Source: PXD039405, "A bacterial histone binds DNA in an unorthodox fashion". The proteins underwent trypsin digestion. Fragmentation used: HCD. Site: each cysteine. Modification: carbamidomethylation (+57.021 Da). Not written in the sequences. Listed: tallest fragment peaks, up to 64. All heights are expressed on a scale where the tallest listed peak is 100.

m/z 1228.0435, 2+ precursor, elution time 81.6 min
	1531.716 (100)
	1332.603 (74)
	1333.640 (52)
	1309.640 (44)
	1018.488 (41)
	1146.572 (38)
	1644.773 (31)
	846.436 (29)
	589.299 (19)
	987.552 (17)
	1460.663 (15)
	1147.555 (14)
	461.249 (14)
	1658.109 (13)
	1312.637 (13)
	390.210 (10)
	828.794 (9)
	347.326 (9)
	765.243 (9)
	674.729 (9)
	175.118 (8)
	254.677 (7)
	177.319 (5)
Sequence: GM[+15.9949]GASDEFIAQGQEGDASVQAGGTR [probable]
Modified residues: oxidation on M2 | Elemental formula: C98H155N31O41S | Calculated monoisotopic mass: 2454.0717 Da | Share of listed intensity explained: 61% | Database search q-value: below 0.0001 | Protein match: Uncharacterized protein (B9G79_02910, A0A1Z3N548) | Position in protein: 116-140 | Protein's organism: Bdellovibrio bacteriovorus | Precursor neutral mass: 2454.072 Da | Order taken from the database: G1-F8, G12-Q13, G15-D16, A17-V19, G22-T24
Explained peaks: [(175.118, "y1"), (390.210, "y4"), (461.249, "y5"), (589.299, "y6"), (846.436, "y9"), (1018.488, "y11"), (1147.555, "y12"), (1332.603, "y14"), (1460.663, "y15"), (1531.716, "y16"), (1644.773, "y17")]